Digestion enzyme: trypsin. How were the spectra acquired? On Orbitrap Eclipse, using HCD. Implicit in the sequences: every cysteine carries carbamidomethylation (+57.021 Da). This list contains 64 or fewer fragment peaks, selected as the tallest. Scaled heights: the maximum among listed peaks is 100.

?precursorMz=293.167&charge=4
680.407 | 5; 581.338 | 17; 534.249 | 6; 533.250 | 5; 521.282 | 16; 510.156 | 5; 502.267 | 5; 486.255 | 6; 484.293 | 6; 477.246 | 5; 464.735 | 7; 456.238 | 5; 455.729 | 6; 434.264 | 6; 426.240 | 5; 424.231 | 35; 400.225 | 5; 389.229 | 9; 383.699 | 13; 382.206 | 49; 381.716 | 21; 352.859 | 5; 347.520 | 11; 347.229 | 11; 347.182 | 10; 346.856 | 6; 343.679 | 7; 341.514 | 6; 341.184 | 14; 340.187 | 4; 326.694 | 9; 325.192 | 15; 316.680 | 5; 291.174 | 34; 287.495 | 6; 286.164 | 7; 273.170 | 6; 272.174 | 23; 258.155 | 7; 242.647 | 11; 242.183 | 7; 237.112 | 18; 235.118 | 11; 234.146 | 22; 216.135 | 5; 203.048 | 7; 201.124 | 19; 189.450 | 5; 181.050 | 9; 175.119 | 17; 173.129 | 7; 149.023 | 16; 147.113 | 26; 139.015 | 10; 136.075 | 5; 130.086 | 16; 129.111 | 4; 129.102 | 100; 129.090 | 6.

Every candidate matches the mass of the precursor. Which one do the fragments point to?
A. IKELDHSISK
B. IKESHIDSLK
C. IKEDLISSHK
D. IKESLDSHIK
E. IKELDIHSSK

A, namely IKELDHSISK. Counting the matched b and y ions gives 10 for A, 7 for B, 7 for C, 8 for D and 8 for E.

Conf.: 0.99
Peak identities: y1 +K = 147.113, y2 +S = 234.146, y3 +I = 347.229, y4 +S = 434.264, y5²⁺ +H = 286.164, y6²⁺ +D = 343.679, y7²⁺ +L = 400.225, y8²⁺ +E = 464.735, y9³⁺ +K = 352.859, b2 +IK = 242.183, y1-H2O = 129.102, y1-NH3 = 130.086, y2-H2O = 216.135, y8-H2O²⁺ = 455.729, b5-H2O = 581.338, b5-H2O²⁺ = 291.174, internal KELD = 486.255